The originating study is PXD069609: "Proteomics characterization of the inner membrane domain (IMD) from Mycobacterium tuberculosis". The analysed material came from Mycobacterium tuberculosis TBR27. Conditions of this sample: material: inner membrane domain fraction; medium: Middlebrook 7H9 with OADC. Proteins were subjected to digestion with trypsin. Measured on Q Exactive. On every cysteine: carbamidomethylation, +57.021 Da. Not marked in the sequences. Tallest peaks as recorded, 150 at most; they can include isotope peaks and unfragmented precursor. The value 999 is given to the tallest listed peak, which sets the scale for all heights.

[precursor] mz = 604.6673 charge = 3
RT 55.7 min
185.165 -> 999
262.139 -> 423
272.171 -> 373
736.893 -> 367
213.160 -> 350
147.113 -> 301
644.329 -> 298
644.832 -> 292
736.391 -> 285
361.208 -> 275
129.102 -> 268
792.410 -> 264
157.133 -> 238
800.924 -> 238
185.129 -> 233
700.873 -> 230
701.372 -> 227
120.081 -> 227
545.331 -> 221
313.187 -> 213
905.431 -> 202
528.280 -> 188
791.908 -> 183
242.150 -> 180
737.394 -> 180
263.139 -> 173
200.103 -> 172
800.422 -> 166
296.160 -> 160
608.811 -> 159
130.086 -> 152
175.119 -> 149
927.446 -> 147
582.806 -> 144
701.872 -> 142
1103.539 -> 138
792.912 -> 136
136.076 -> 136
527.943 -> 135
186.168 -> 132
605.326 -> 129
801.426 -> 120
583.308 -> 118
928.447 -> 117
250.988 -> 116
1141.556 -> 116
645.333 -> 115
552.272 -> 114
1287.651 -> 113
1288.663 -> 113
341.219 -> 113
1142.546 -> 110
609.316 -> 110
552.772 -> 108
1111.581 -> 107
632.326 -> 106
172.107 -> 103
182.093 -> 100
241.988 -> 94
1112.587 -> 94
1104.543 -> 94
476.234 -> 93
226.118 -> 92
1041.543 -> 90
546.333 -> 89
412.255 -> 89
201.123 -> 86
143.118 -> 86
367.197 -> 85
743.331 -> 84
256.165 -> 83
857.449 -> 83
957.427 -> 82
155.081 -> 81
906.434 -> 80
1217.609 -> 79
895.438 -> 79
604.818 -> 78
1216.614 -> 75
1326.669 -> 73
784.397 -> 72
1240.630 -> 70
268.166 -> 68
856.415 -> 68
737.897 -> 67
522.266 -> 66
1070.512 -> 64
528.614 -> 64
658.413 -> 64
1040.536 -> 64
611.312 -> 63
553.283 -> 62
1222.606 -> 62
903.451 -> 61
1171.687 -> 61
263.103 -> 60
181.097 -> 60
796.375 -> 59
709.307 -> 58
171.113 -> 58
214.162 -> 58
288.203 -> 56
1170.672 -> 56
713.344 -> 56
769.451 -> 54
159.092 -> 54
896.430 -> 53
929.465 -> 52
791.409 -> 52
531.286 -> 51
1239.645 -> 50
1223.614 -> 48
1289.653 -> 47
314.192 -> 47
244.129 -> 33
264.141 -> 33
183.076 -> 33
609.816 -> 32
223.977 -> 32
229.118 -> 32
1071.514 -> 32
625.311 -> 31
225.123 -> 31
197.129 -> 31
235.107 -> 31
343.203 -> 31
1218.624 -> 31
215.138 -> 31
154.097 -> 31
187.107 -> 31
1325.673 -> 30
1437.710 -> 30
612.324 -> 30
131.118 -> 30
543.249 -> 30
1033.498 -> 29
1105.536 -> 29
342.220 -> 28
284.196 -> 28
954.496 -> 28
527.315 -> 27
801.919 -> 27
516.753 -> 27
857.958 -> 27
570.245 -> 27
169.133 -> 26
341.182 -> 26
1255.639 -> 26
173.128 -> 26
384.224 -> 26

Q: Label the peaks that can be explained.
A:
147.113 → y1 +K
262.139 → y2 +D
361.208 → y3 +V
476.234 → y4 +D
632.326 → y6 +GV
903.451 → y8 +RD
516.753 → y9^2 +E
1103.539 → y10 +A
552.272 → y10^2
1216.614 → y11 +L
608.811 → y11^2
1287.651 → y12 +A
644.329 → y12^2
700.873 → y13^2 +I
736.391 → y14^2 +A
800.422 → y15^2 +Q
213.160 → b2 +VL
341.219 → b3 +Q
412.255 → b4 +A
129.102 → y1-18
130.086 → y1-17
244.129 → y2-18
343.203 → y3-18
791.409 → y15-18^2
791.908 → y15-17^2
185.165 → a2
256.165 → int AIA
313.187 → int LQA
384.224 → int QAIA
186.168 → a2 13C
214.162 → b2 13C
263.139 → y2 13C
264.141 → y2 13C2
314.192 → int LQA 13C
342.220 → b3 13C
552.772 → y10^2 13C
553.283 → y10^2 13C2
609.316 → y11^2 13C
609.816 → y11^2 13C2
644.832 → y12^2 13C
645.333 → y12^2 13C2
701.372 → y13^2 13C
701.872 → y13^2 13C2
736.893 → y14^2 13C
737.394 → y14^2 13C2
737.897 → y14^2 13C3
792.410 → y15-17^2 13C
792.912 → y15-17^2 13C2
800.924 → y15^2 13C
801.426 → y15^2 13C2
801.919 → y15^2 13C3
1104.543 → y10 13C
1105.536 → y10 13C2
1217.609 → y11 13C
1218.624 → y11 13C2
1288.663 → y12 13C
1289.653 → y12 13C2

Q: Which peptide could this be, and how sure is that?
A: VLQAIALAERDGVDVDK
Confidence: 99%

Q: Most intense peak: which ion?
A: m/z 185.165 is identified as a2, representing the first 2 residues (VL), charge 1+, minus CO.

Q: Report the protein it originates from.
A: Glutamate synthase [NADPH] large chain (gltB, P96218), residues 1503 to 1519.

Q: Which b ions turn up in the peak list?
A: b2, b3 and b4.